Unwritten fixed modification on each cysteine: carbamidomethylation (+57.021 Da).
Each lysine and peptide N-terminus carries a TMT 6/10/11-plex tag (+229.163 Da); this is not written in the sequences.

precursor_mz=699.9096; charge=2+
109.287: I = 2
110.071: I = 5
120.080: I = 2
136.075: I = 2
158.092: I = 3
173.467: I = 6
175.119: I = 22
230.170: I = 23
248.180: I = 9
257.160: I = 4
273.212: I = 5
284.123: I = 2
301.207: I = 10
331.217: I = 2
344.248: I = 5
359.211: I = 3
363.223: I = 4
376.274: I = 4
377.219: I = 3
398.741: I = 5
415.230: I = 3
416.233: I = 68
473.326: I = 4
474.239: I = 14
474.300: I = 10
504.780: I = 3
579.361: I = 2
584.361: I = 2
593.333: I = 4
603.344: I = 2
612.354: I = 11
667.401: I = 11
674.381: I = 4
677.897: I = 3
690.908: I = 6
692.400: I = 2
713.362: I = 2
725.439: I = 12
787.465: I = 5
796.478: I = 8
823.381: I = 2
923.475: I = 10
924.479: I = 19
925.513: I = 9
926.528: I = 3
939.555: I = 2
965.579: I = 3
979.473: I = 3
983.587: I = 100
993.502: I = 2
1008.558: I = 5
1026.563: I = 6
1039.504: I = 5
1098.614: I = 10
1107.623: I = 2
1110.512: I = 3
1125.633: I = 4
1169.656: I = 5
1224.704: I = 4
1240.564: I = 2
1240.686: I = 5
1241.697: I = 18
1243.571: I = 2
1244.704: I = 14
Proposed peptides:
#1 ADPVLAETVVR	99%
Calculated mass: 1397.8081 Da
Precursor error: -2.5 ppm
Backbone bonds with an ion: 9 of 10
Protein: Mediator of RNA polymerase II transcription subunit 5 (MED5, G0SGD2)
Order taken from the database: P3-V4
Ions assigned: 175.119 [y1] | 474.300 [y4] | 603.344 [y5] | 674.381 [y6] | 787.465 [y7] | 983.587 [y9] | 1098.614 [y10] | 301.207 [b1] | 416.233 [b2] | 612.354 [b4] | 725.439 [b5] | 796.478 [b6] | 925.513 [b7] | 1026.563 [b8] | 1125.633 [b9] | 1224.704 [b10] | 158.092 [y1-NH3] | 257.160 [y2-NH3] | 965.579 [y9-H2O] | 1008.558 [b8-H2O] | 1107.623 [b9-H2O] | 273.212 [a1] | 584.361 [a4] | 690.908 [precursor-H2O++] | 230.170 [whole tag]

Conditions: The biological source of the sample is Thermochaetoides thermophila. Experimental condition: strain: CGMCC 3.17990; material: mycelium; medium: CCM medium; time: 3 days growth; temperature: 30, 50 and 55 °C mixed in one TMT set; fraction: 12. Digestion: trypsin. Peptides were fragmented with HCD and the spectra were recorded on Q Exactive Plus.